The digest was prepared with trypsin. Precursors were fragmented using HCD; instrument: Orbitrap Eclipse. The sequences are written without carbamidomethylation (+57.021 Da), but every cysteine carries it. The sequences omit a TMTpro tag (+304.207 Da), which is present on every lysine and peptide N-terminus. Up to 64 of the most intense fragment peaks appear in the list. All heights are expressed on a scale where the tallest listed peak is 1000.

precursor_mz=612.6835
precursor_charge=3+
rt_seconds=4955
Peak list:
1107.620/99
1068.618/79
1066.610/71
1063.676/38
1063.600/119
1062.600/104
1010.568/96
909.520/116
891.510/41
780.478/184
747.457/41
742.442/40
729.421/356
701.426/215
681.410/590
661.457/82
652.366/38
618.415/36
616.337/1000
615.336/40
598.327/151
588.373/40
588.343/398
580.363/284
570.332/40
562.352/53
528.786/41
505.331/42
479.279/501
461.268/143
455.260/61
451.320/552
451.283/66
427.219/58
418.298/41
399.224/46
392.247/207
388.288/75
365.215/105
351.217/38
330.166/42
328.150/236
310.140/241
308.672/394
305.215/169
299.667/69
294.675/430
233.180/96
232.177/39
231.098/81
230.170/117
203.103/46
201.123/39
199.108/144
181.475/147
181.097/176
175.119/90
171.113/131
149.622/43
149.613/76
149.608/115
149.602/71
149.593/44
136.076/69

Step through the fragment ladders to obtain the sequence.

The uncharged mass of the precursor at m/z 612.6835 (3+) is 1835.029 Da.

y ions: C-terminus first, starting mass water plus a proton (19.018):
y1 451.320: +432.302 = K(+304.21)
y2 580.363: +129.043 = E
y3 681.410: +101.047 = T
y4 780.478: +99.068 = V
y5 909.520: +129.042 = E
y6 1010.568: +101.048 = T
y7 1107.620: +97.052 = P
Delta (MH+ - last y): 728.42 = a gap (residues unknown)

With a proton (1.007) as the starting point, the b ladder from the N-terminus reads:
b1 392.247: +391.240 = S with the terminal +304.21
b2 479.279: +87.032 = S
b3 616.337: +137.058 = H
b4 729.421: +113.084 = L/I

Answer: the peptide is SSHLPTEVTEK, with calculated mass 1835.029 Da. These steps cannot tell L from I.

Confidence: 99%
Explained peaks:
171.11,int PT-CO
181.10,int PT-H2O
199.11,int PT
201.12,int VT
203.10,int TE-CO
231.10,int TE
299.67,b(3)-H2O 2+
305.22,whole tag
308.67,b(3) 2+
310.14,int PTE-H2O
328.15,int PTE
330.17,int TEV
365.22,b(4) 2+
392.25,b(1)
427.22,int PTEV
451.28,a(2)
451.32,y(1)
455.26,y(5) 2+
461.27,b(2)-H2O
479.28,b(2)
528.79,b(7) 2+
562.35,y(2)-H2O
580.36,y(2)
588.34,a(3)
598.33,b(3)-H2O
616.34,b(3)
681.41,y(3)
701.43,a(4)
729.42,b(4)
780.48,y(4)
891.51,y(5)-H2O
909.52,y(5)
1010.57,y(6)
1107.62,y(7)